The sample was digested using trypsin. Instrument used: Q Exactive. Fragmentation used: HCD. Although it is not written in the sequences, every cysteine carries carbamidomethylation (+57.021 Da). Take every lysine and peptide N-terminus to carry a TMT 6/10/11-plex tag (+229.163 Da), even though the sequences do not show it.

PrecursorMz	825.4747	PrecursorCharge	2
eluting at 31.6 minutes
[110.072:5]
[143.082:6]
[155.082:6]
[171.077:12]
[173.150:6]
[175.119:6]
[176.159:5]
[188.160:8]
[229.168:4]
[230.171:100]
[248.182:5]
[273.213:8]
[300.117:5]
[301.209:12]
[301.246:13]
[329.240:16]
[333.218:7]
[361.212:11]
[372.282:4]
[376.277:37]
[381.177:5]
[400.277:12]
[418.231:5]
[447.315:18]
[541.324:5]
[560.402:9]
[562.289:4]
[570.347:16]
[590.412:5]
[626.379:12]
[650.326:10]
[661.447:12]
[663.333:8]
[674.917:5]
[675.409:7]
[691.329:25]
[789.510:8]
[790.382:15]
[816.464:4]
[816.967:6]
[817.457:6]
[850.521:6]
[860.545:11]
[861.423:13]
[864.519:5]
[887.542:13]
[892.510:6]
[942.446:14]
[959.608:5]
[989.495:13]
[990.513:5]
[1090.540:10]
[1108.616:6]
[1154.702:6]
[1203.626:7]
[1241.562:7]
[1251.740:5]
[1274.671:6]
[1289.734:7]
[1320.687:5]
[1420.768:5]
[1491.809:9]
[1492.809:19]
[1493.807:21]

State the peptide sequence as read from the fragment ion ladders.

The precursor ion (m/z 825.4747, charge 2+) has a neutral mass of 1648.935 Da.

Take water plus a proton (19.018) as the start and read the y series from the C-terminus:
y1 376.277: +357.259 = K(+229.16)
y2 447.315: +71.038 = A
y3 560.402: +113.087 = L/I
y4 661.447: +101.045 = T
y5 789.510: +128.063 = Q
y6 860.545: +71.035 = A
y7 959.608: +99.063 = V
y 1289.734: +330.126 = a stretch of undetermined residues
Difference between MH+ and the last y ion: 360.21 = M with the terminal +229.16

Series: b; read from: N-terminus; start: a proton (1.007):
b1 361.212: +360.205 = M with the terminal +229.16
b2 418.231: +57.019 = G
b4 562.289: +144.058 = a mass that would fit G + S
b5 691.329: +129.040 = E
b7 861.423: +170.094 = a mass that would fit A + V, or G + L/I
b8 989.495: +128.072 = Q
b9 1090.540: +101.045 = T
b10 1203.626: +113.086 = L/I
b11 1274.671: +71.045 = A
Difference between MH+ less water and the last b ion: 357.26 = K(+229.16)

These steps get as far as MG[gap 144.058]EVAQTLAK, leaving the gaps open. Read L as L or I.

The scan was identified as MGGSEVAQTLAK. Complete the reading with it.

The gap of 144.058 is GS, calculated 144.053.
Whole peptide: calculated 1648.922 Da, measured 1648.935.

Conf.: 99%
Identified fragments:
tag ion: 230.17
y1: 376.28
b5: 691.33
y2: 447.32
b7: 861.42
b8: 989.50
y4: 661.45
y6: 860.55
b1: 361.21
b9: 1090.54
y3: 560.40
a5: 663.33
y5: 789.51
a1: 333.22
b10: 1203.63
y11: 1289.73
precursor-17(2+): 816.97
b11: 1274.67
y7: 959.61
b2: 418.23
b4: 562.29
precursor-18(2+): 816.46